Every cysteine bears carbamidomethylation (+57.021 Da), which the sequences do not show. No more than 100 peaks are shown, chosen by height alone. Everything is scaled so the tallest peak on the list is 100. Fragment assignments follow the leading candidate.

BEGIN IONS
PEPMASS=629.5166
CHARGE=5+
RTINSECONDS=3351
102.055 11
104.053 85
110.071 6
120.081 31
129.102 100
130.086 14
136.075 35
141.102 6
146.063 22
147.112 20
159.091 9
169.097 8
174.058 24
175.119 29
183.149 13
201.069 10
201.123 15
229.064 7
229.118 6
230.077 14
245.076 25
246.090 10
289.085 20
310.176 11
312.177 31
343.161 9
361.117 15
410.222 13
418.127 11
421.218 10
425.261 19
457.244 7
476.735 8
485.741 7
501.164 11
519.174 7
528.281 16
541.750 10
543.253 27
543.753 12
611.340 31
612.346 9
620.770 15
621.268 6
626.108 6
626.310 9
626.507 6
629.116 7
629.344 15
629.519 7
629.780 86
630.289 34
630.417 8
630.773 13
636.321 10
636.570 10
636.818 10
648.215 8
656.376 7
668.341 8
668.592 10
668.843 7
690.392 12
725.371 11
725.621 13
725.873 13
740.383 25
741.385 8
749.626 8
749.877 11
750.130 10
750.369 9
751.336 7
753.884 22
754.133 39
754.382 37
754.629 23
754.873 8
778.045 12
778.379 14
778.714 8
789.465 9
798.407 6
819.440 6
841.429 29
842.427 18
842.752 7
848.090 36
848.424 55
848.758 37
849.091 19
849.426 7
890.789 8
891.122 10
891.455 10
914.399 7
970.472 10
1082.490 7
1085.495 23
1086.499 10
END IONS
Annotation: 102.06 -> Imm-E, 104.05 -> Imm-M, 120.08 -> Imm-F, 129.10 -> y1-H2O, 130.09 -> y1-NH3, 136.08 -> Imm-Y, 147.11 -> y1, 159.09 -> Imm-W, 229.06 -> b2-NH3, 246.09 -> b2, 310.18 -> y2, 343.16 -> int NDI, 361.12 -> b3, 410.22 -> y6(2+), 457.24 -> y3, 528.28 -> y4, 626.11 -> precursor-NH3(5+), 626.31 -> precursor-NH3(5+) iso1, 626.51 -> precursor-NH3(5+) iso2, 629.52 -> precursor(5+), 656.38 -> y5, 725.37 -> b12-NH3(2+), 725.87 -> b12-NH3(2+) iso1, 778.05 -> y18(3+), 778.38 -> y18(3+) iso1, 778.71 -> y18(3+) iso2, 819.44 -> y6, 848.09 -> y20(3+), 848.42 -> y20(3+) iso1, 848.76 -> y20(3+) iso2, 849.09 -> y20(3+) iso3, 890.79 -> y21(3+), 891.12 -> y21(3+) iso1, 891.46 -> y21(3+) iso2
Proposed peptide: MNDIKPIWQRPSKEVEEDEYKAFYK (99%)
Elemental formula: C143H215N35O43S
Calculated mass: 3142.5434 Da
Intensity explained: 40%
From protein: Endoplasmin (HSP90B1, P14625)
Position in protein: 336-360
Organism: Homo sapiens
Order not shown by the fragments: M1-N2, P6-I7, W8-E19

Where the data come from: Source species: Homo sapiens. Fragmentation mode: HCD.